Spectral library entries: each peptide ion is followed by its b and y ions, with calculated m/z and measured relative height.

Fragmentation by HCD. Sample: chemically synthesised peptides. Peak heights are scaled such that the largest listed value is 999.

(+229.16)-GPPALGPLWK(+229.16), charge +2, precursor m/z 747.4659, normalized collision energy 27
287.192 350 b1
376.276 360 y1
384.244 110 b2
552.334 240 b4
562.355 130 y2
604.374 999 y9²⁺
665.418 420 b5
722.440 200 b6
772.492 190 y4
829.513 370 y5
932.577 50 b8
942.597 130 y6
1110.687 80 y8
1118.656 80 b9

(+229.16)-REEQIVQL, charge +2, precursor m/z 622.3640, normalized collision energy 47
132.102 190 y1
260.160 30 y2
386.271 180 b1
386.711 999 b4²⁺
443.253 250 b5²⁺
492.787 40 b6²⁺
515.314 60 b2
644.357 420 b3
772.415 380 b4
885.499 110 b5
984.568 10 b6

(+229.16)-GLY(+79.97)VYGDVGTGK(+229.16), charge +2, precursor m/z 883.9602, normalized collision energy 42
287.192 999 b1
376.276 420 y1
400.276 979 b2
433.297 450 y2
534.345 260 y3
591.366 539 y4
643.305 769 b3
690.435 490 y5
742.374 290 b4
805.462 110 y6
862.483 240 y7
905.437 120 b5
962.459 60 b6
1025.547 170 y8
1077.486 340 b7
1124.615 60 y9
1176.554 30 b8
1233.575 30 b9

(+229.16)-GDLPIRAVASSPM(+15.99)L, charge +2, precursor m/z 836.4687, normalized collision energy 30
279.137 37 y2
376.190 407 y3
463.222 37 y4
515.303 999 b3
561.845 37 b9²⁺
605.361 74 b10²⁺
648.877 222 b11²⁺
697.404 74 b12²⁺
725.440 37 b5
770.921 222 b13²⁺
1122.683 37 b9
1157.635 148 y11
1209.715 37 b10
1296.747 111 b11

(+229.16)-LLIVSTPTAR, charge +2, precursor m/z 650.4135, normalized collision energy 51
175.119 589 y1
246.156 100 y2
343.254 979 b1
347.204 10 y3
444.257 150 y4
456.338 999 b2
545.304 30 y5
569.422 569 b3
632.336 40 y6
668.491 150 b4
731.405 30 y7
755.523 50 b5
844.489 20 y8
957.573 10 y9

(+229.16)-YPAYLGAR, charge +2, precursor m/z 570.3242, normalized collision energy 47
175.119 999 y1
246.156 80 y2
303.178 180 y3
393.234 939 b1
416.262 140 y4
490.286 150 b2
579.325 110 y5
650.362 120 y6
724.387 380 b4
747.415 569 y7
837.471 30 b5
894.492 50 b6

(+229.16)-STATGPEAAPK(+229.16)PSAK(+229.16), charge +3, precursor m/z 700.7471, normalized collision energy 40
317.202 160 b1
376.276 170 y1
418.250 200 b2
447.313 110 y2
489.287 280 b3
494.831 40 y5²⁺
534.345 100 y3
543.358 480 y6²⁺
578.876 120 y7²⁺
590.335 260 b4
614.395 80 y8²⁺
631.398 999 y4
647.356 410 b5
727.443 50 y10²⁺
735.422 110 b11²⁺
744.409 20 b6
755.953 60 y11²⁺
806.477 40 y12²⁺
827.464 20 b13²⁺
841.996 20 y13²⁺
873.452 280 b7
892.520 10 y14²⁺
944.489 260 b8
988.656 40 y5
1015.526 200 b9
1085.708 170 y6
1156.745 40 y7
1227.782 10 y8
1453.878 10 y10

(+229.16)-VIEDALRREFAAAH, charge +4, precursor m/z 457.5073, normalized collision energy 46
156.077 999 y1
227.114 130 y2
298.151 30 y3
329.239 509 b1
369.188 20 y4
381.212 20 y10³⁺
394.910 30 b8³⁺
437.924 60 b9³⁺
442.323 240 b2
486.947 30 b10³⁺
510.626 40 b11³⁺
513.811 20 b7²⁺
571.365 110 b3
656.383 10 b9²⁺
686.392 250 b4
729.917 10 b10²⁺
757.429 80 b5
765.435 20 b11²⁺
870.513 50 b6